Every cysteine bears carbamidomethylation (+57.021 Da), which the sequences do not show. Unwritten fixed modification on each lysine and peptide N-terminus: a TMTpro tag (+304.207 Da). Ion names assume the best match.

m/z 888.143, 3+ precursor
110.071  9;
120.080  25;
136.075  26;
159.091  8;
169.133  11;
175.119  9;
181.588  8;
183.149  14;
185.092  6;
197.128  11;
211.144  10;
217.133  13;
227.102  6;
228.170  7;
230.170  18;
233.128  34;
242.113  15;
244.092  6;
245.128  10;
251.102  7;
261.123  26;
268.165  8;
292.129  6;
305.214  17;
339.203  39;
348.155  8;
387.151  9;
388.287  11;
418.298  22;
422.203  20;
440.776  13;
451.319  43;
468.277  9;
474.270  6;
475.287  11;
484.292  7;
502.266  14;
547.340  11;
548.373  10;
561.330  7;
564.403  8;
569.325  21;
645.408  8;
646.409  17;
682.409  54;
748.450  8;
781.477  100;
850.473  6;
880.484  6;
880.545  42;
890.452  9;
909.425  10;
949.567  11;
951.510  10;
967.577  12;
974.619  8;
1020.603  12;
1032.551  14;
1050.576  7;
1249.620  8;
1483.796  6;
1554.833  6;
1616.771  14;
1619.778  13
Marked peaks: 468.277 is b1 +Y; 569.325 is b2 +T; 682.409 is b3 +I; 781.477 is b4 +V; 880.545 is b5 +V; 967.577 is b6 +S; 1483.796 is b12; 1554.833 is b13 +A; 949.567 is b6-18; 1020.603 is b7-18; 339.203 is internal PLQ; 348.155 is internal PYS; 502.266 is internal PLQY; 136.075 is Y immonium; 305.214 is tag ion
What it could be: {"YTIVVSATASDAAPLQYLAPYSG": "85%"}
Elemental formula: C116[13C]7H189N25[15N]2O38; Calculated mass: 2661.3862 Da; Bonds covered: 8 of 22; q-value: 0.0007; Source protein: ATP synthase F(1) complex subunit alpha, mitochondrial (Atp5f1a, Q03265); Residues the ladder does not order: A7-A12, P14-G23

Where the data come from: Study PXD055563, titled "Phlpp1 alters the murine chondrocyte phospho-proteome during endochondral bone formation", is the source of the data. Sample source (organism): Mus musculus. Recorded for this sample: material: chondrocytes; extract: total protein (unenriched); fraction: 04. Digest: trypsin. Acquisition was done on Orbitrap Fusion Lumos.